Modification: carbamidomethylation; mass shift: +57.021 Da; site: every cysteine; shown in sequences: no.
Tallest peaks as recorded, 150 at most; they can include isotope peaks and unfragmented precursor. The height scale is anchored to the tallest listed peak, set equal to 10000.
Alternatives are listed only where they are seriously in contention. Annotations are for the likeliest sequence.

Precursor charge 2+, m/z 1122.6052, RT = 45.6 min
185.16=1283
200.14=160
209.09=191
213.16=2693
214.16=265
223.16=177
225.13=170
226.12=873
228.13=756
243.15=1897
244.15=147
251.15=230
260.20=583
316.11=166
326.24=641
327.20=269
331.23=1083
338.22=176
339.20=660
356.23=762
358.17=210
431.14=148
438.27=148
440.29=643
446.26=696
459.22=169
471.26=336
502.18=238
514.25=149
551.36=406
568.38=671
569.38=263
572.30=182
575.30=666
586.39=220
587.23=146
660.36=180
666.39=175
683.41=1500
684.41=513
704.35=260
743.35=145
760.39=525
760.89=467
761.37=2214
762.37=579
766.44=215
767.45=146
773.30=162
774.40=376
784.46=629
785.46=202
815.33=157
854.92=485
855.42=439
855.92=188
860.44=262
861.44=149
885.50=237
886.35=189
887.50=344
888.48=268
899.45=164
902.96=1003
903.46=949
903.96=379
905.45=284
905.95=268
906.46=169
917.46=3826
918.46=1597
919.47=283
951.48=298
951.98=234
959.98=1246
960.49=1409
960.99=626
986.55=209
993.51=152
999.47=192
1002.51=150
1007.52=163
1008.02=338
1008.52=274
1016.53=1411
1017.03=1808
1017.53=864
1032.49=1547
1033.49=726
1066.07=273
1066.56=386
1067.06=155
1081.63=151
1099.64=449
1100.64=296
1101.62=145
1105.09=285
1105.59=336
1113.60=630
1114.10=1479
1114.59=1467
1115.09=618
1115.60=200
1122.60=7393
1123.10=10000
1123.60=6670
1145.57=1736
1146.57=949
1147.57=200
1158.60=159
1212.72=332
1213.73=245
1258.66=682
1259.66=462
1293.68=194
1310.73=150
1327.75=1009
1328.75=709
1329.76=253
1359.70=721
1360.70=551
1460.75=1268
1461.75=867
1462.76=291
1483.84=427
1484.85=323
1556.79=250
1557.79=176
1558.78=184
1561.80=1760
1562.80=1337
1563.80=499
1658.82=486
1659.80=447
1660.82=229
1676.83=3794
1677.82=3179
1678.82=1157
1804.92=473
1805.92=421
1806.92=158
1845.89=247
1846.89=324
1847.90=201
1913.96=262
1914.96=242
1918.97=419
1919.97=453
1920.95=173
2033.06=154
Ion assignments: y2 (260.20) | y3 (331.23) | y4 (446.26) | y5 (575.30) | y6 (704.35) | y7 (761.37) | y8 (860.44) | y9 (917.46) | y10 (1032.49) | y11 (1145.57) | y12 (1258.66) | y13 (1359.70) | y14 (1460.75) | y15 (1561.80) | y16 (1676.83) | y17 (1804.92) | y17^2+ (902.96) | y18 (1918.97) | y18^2+ (959.98) | y19^2+ (1016.53) | y20^2+ (1066.07) | b2 (213.16) | b3 (326.24) | b4 (440.29) | b5 (568.38) | b6 (683.41) | b7 (784.46) | b8 (885.50) | b9 (986.55) | b10 (1099.64) | b11 (1212.72) | b12 (1327.75) | b14 (1483.84) | b18 (1913.96) | y7-H2O (743.35) | y9-H2O (899.45) | y16-H2O (1658.82) | y18-NH3^2+ (951.48) | y19-H2O^2+ (1007.52) | y19-NH3^2+ (1008.02) | b5-NH3 (551.36) | b6-NH3 (666.39) | b7-H2O (766.44) | b10-H2O (1081.63) | b12-NH3 (1310.73) | a2 (185.16) | precursor-H2O^2+ (1113.60) | precursor-NH3^2+ (1114.10) | precursor^2+ (1122.60) | IN-CO internal (200.14) | IN internal (228.13) | NK internal (243.15) | GEE internal (316.11) | VIN internal (327.20) | INK internal (356.23) | NKD internal (358.17) | GEED internal (431.14) | NKDT internal (459.22) | INKD internal (471.26) | b2 iso1 (214.16) | NK internal iso1 (244.15) | b5 iso1 (569.38) | b6 iso1 (684.41) | y7 iso1 (762.37) | b7-H2O iso1 (767.45) | b7 iso1 (785.46) | y8 iso1 (861.44) | y17^2+ iso1 (903.46) | y17^2+ iso2 (903.96) | y9 iso1 (918.46) | y9 iso2 (919.47) | y18-NH3^2+ iso1 (951.98) | y18^2+ iso1 (960.49) | y18^2+ iso2 (960.99) | y19-NH3^2+ iso1 (1008.52) | y19^2+ iso1 (1017.03) | y19^2+ iso2 (1017.53) | y10 iso1 (1033.49) | y20^2+ iso1 (1066.56) | y20^2+ iso2 (1067.06) | b10 iso1 (1100.64) | precursor-NH3^2+ iso1 (1114.59) | precursor-NH3^2+ iso2 (1115.09) | precursor-NH3^2+ iso3 (1115.60) | precursor^2+ iso1 (1123.10) | precursor^2+ iso2 (1123.60) | y11 iso1 (1146.57) | y11 iso2 (1147.57) | b11 iso1 (1213.73) | y12 iso1 (1259.66) | b12 iso1 (1328.75) | b12 iso2 (1329.76) | y13 iso1 (1360.70) | y14 iso1 (1461.75) | y14 iso2 (1462.76) | b14 iso1 (1484.85) | y15 iso1 (1562.80) | y15 iso2 (1563.80) | y16-H2O iso1 (1659.80) | y16-H2O iso2 (1660.82) | y16 iso1 (1677.82) | y16 iso2 (1678.82) | y17 iso1 (1805.92) | y17 iso2 (1806.92) | b18 iso1 (1914.96) | y18 iso1 (1919.97) | y18 iso2 (1920.95)
Call: IVINKDTTTIIDGVGEEDAIK
Match confidence: almost certain, 99%
Other possibilities: none found
Mods: none
Elemental formula: C97H166N24O36
Intensity explained: 90%
Order not shown by the fragments: I20-K21

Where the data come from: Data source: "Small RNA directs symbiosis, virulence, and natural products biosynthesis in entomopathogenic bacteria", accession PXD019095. Source species: Photorhabdus laumondii. Enzymatic digestion was performed using trypsin. Which instrument? Q Exactive.